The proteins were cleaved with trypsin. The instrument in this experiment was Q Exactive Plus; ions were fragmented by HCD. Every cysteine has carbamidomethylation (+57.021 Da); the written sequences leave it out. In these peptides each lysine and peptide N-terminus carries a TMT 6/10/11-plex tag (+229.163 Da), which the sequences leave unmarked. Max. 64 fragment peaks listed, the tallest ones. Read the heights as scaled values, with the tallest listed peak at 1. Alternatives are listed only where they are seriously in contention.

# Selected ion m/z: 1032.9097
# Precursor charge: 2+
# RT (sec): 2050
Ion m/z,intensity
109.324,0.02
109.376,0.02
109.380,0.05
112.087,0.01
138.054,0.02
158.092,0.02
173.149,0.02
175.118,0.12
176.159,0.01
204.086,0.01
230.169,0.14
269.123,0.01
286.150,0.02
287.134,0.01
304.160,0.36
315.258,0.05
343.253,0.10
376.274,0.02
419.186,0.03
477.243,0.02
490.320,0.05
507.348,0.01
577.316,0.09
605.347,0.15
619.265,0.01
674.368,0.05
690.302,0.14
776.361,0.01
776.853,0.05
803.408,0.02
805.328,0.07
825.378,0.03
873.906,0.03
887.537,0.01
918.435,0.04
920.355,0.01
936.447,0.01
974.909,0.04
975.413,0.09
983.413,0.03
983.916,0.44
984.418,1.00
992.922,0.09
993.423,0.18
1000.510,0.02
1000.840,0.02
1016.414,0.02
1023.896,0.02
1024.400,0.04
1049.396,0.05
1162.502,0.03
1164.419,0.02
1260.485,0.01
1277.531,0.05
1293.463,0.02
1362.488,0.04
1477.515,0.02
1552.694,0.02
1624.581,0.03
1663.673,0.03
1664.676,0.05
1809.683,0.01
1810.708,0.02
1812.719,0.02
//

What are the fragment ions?
175.118 y1 +R; 304.160 y2 +E; 419.186 y3 +D; 619.265 y5 +AE; 690.302 y6 +A; 805.328 y7 +D; 920.355 y8 +D; 1049.396 y9 +E; 1164.419 y10 +D; 1293.463 y11 +E; 343.253 b1 +L; 490.320 b2 +F; 605.347 b3 +D; 1016.414 b6 +S(+79.97)ED; 1260.485 b8 +ED; 158.092 y1-17; 286.150 y2-18; 287.134 y2-17; 1362.488 y12-98; 1477.515 y13-98; 1624.581 y14-98; 674.368 b4-98; 803.408 b5-98; 918.435 b6-98; 1162.502 b8-98; 1277.531 b9-98; 1663.673 b13-98; 315.258 a1; 983.916 prec-98(2+); 1023.896 prec-18(2+); 1024.400 prec-17(2+); 112.087 Imm-R-17; 230.169 cleaved tag; 984.418 prec-98(2+) isotope; 1664.676 b13-98 isotope

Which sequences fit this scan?
LFDS(+79.97)EDEDDAAEDER
Chance of being right: 99%